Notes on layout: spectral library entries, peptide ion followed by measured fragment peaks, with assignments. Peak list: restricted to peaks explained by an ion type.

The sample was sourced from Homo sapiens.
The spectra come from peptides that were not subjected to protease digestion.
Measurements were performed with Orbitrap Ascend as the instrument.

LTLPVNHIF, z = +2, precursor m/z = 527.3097
m=110.072 h=27 (imm(H))
m=120.081 h=135 (imm(F))
m=166.087 h=43 (y1)
m=187.144 h=195 (a2)
m=197.128 h=135 (b2-H2O)
m=215.139 h=135 (b2)
m=310.213 h=175 (b3-H2O)
m=365.192 h=39 (int(NHI))
m=416.231 h=54 (y3)
m=420.242 h=115 (y7++)
m=448.231 h=139 (int(PVNH))
m=530.271 h=45 (y4)
m=561.315 h=282 (int(PVNHI))
m=726.394 h=999 (y6)
m=839.480 h=135 (y7)
m=940.527 h=79 (y8)
Probability: 99%